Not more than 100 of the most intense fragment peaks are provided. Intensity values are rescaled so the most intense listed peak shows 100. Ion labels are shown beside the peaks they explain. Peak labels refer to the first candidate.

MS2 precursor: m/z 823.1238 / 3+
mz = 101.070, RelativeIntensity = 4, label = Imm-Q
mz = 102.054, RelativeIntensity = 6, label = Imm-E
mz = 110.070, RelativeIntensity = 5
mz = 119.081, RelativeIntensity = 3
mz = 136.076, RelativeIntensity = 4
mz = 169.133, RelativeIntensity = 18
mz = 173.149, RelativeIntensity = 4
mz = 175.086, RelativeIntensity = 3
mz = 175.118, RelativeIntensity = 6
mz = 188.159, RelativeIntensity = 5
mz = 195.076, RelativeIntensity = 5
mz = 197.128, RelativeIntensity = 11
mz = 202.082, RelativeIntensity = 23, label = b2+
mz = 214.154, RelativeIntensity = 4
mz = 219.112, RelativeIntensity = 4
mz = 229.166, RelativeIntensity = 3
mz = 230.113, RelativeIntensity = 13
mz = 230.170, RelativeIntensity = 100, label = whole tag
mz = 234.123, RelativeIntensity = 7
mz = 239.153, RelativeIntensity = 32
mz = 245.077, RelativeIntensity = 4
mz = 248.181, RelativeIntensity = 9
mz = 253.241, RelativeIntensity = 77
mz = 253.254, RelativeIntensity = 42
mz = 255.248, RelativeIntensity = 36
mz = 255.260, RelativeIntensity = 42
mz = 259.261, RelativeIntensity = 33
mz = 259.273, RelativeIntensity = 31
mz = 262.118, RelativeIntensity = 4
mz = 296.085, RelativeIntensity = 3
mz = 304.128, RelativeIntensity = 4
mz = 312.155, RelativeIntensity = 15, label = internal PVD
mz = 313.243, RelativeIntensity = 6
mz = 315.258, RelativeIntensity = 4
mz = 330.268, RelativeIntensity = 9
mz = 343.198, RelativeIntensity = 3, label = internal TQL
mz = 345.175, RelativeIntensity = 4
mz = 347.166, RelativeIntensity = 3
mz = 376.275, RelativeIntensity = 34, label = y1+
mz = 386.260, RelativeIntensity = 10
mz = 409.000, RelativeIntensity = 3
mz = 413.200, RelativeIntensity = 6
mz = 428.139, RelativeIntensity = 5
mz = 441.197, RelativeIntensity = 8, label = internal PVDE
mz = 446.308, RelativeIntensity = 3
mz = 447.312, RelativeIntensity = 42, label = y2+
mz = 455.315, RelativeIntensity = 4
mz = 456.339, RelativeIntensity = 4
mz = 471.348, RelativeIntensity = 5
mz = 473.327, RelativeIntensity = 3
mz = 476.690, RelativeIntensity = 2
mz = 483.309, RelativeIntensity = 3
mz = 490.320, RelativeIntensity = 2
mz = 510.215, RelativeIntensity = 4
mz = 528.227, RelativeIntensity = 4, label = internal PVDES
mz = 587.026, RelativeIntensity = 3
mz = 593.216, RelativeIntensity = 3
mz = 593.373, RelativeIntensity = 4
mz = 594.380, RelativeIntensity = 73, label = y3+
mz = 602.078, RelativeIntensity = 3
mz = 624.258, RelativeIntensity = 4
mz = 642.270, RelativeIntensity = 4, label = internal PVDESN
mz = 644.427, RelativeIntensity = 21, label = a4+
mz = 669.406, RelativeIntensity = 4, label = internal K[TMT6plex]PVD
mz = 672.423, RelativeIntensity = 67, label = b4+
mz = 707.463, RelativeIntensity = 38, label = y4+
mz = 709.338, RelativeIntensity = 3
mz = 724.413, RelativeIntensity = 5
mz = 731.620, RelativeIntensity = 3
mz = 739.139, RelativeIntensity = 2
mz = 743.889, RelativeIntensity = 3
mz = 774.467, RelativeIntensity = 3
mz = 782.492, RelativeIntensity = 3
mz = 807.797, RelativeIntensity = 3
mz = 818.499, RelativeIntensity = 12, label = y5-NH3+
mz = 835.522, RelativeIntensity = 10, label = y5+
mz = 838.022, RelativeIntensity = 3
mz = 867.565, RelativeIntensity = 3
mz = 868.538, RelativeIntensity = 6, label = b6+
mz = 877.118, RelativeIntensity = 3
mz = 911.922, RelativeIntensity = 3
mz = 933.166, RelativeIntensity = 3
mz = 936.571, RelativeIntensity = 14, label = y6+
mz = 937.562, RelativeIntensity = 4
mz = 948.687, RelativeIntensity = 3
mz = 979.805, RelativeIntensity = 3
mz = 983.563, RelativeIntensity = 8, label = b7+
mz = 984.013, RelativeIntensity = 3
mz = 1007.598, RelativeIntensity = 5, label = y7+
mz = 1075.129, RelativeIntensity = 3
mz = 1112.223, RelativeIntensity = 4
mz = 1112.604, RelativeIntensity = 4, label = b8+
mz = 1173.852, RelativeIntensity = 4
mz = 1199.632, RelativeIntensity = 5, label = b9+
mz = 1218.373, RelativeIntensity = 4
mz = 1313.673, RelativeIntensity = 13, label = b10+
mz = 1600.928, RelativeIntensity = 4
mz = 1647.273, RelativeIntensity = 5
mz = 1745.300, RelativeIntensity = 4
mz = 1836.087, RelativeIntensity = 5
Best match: SNIK[TMT6plex]PVDESNFATQLFAK[TMT6plex]
Estimated confidence: confident
Close rivals: none
Molecular formula: C106[13C]8H181N25[15N]2O33
Calculated mass: 2466.3524 Da
Error: -1.2 ppm
Share of listed intensity explained: 47%
Bond coverage: 14 of 17
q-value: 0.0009
Source protein: Nuclear pore complex protein Nup210 (MGAL_10B008439, A0A8B6F7I0)
Taxon: Mytilus galloprovincialis
Stretches of unproven order: S1-N2, I3-K4, P5-V6

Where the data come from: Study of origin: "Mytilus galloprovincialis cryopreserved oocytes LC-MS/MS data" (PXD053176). The sample comes from Mytilus galloprovincialis. Experimental condition: material: oocytes; multiplexed conditions: seawater control, DMSO 1.5 M, ethylene glycol 1.5 M, each cryoprotectant with flash freezing or monitored slow freezing; fraction: 5. Enzyme used for proteolysis: trypsin. Which instrument? LTQ Orbitrap Elite.